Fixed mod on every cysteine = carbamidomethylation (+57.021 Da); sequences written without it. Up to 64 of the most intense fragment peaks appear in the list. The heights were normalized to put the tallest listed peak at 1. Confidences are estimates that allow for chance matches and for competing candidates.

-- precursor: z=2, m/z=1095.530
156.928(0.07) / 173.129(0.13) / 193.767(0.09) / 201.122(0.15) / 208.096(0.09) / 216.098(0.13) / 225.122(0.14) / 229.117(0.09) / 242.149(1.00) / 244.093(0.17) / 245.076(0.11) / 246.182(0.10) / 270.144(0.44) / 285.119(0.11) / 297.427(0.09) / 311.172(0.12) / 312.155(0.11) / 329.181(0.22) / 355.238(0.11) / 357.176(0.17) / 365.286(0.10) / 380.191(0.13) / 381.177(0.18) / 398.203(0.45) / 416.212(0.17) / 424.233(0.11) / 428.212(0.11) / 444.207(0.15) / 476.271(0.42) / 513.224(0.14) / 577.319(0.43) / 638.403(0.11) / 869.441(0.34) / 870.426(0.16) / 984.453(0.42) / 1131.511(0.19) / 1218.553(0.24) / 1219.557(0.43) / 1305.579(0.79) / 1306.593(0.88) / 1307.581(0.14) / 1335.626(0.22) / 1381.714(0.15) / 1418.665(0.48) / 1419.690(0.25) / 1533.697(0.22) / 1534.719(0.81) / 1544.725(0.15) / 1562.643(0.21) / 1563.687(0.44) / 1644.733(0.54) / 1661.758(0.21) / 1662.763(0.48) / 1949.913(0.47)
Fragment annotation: 246.182 is y2 | 476.271 is y4 | 577.319 is y5 | 984.453 is y8 | 1131.511 is y9 | 1218.553 is y10 | 1305.579 is y11 | 1418.665 is y12 | 1533.697 is y13 | 1661.758 is y14 | 242.149 is b2 | 329.181 is b3 | 416.212 is b4 | 1644.733 is y14-NH3 | 225.122 is b2-NH3 | 311.172 is b3-H2O | 312.155 is b3-NH3 | 398.203 is b4-H2O | 173.129 is internal SI-CO | 201.122 is internal SI | 216.098 is internal QS | 229.117 is internal DL | 244.093 is internal QD | 245.076 is internal DE | 357.176 is internal IQD | 444.207 is internal SIQD | 1306.593 is y11 M+1
Suggested sequence: LQSSIQDLSSFDEYTTEVK
Match confidence: 0.99
Also possible: n/a
Modifications: none
Share of listed intensity explained: 57%
Bonds covered: 13 of 18
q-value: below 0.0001
Source protein: V-type proton ATPase subunit H (MEDL_20398, A0A8S3RBV9)
Precursor neutral mass: 2189.045 Da

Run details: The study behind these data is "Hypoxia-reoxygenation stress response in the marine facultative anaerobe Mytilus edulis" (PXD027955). Species: Mytilus edulis. Conditions of this sample: material: digestive gland mitochondria; extract: phosphoprotein enrichment; treatment: hypoxia-reoxygenation (10 min anoxia, 15 min reoxygenation). Digestion: trypsin. Tandem mass spectra were obtained on Q Exactive.